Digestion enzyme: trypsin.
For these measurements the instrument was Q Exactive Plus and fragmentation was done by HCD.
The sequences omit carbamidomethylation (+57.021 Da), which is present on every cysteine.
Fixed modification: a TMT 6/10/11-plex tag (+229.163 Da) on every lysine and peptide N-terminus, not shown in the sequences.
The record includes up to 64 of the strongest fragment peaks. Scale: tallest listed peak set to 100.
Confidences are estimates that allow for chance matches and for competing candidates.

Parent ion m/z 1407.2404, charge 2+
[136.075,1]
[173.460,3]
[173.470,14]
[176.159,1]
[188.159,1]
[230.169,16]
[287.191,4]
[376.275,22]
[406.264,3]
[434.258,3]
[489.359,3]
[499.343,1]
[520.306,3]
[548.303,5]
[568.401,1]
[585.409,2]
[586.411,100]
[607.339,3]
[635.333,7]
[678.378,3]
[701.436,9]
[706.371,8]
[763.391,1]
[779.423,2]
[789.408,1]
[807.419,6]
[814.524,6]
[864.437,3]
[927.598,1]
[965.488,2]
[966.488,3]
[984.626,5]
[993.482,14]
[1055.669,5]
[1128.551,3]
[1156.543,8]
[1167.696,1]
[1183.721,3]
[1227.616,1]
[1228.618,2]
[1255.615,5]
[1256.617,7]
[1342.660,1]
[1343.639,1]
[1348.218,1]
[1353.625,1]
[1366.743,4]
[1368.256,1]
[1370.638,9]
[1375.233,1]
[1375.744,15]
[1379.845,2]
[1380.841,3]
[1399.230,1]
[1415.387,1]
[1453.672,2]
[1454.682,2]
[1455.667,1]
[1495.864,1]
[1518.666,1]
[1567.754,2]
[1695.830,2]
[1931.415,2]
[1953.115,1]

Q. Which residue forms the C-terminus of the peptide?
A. Residue: lysine (K).

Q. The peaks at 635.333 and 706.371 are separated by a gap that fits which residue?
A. The spacing of 71.038 matches alanine (A), whose residue mass is 71.037.

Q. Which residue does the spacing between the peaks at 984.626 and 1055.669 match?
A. Gap of 71.043 observed, consistent with residue mass 71.037 for alanine (A).

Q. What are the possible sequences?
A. GFNSATGEYVDM[Oxidation]IQAGILDPLK, confident, 99%

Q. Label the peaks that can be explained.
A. 586.411 [y3]; 376.275 [y1]; 230.169 [tag ion]; 993.482 [b8]; 701.436 [y4]; 1370.638 [b11]; 706.371 [b5]; 1156.543 [b9]; 635.333 [b4]; 1256.617 [b10 13C]; 807.419 [b6]; 814.524 [y5]; 1255.615 [b10]; 984.626 [y7]; 548.303 [b3]; 1055.669 [y8]; 287.191 [b1]; 489.359 [y2]; 607.339 [a4]; 520.306 [a3]; 864.437 [b7]; 678.378 [a5]; 1183.721 [y9]; 434.258 [b2]; 406.264 [a2]; 1128.551 [a9]; 966.488 [a8 13C]; 1454.682 [b12-CH4SO 13C]; 965.488 [a8]; 1453.672 [b12-CH4SO]; 779.423 [a6]; 1228.618 [a10 13C]; 1379.845 [y11-CH4SO]; 136.075 [immonium Y]; 1227.616 [a10]; 1375.233 [p-CH4SO²⁺]; 568.401 [y3-H2O]; 927.598 [y6]; 789.408 [b6-H2O]